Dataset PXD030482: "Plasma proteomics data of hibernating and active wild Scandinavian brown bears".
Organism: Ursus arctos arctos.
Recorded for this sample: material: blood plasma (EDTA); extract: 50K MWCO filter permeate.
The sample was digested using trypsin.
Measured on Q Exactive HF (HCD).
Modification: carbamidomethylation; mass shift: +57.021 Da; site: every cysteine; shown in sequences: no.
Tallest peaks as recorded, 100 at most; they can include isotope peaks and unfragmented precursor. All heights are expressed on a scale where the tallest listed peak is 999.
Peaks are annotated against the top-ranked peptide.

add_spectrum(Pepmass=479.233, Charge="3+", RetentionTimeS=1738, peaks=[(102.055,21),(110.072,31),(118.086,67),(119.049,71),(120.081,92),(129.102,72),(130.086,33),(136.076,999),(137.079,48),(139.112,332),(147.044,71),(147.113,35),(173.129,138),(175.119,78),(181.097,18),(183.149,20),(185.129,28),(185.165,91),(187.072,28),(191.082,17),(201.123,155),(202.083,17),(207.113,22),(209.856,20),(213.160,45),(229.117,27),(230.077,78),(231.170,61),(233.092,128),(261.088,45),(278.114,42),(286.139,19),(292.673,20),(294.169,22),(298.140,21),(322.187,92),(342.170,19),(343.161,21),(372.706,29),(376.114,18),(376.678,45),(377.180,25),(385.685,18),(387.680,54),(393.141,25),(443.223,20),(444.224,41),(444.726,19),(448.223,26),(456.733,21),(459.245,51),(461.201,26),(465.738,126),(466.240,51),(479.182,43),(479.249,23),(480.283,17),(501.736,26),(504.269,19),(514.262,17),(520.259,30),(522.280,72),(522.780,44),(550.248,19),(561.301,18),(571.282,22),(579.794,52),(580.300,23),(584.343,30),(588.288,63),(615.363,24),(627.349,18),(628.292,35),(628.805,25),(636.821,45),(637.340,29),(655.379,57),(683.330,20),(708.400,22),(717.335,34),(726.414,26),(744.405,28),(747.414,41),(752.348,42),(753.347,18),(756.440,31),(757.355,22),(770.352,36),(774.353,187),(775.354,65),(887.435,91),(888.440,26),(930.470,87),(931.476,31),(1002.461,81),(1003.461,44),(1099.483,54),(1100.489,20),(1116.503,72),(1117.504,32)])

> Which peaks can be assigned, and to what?
- 102.06: imm. E
- 110.07: imm. H
- 120.08: imm. F
- 136.08: imm. Y
- 137.08: imm. Y M+1
- 175.12: y1
- 286.14: y4-NH3 2+
- 322.19: y2
- 343.16: internal NDL
- 387.68: y6 2+
- 393.14: internal YND
- 444.22: y7 2+
- 444.73: y7 2+ M+1
- 459.25: y3
- 501.74: y8 2+
- 550.25: y9-NH3 2+
- 588.29: y4
- 717.34: y5
- 774.35: y6
- 775.35: y6 M+1
- 887.44: y7
- 888.44: y7 M+1
- 1002.46: y8
- 1003.46: y8 M+1
- 1099.48: y9-NH3
- 1100.49: y9-NH3 M+1
- 1116.50: y9
- 1117.50: y9 M+1

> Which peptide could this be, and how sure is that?
RYNDLGEEHFR (confidence 90%)

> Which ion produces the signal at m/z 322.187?
The peak at m/z 322.187 comes from y2, that is, the last 2 residues (FR), charge 1+.

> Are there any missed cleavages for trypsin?
1, C-terminal to R1.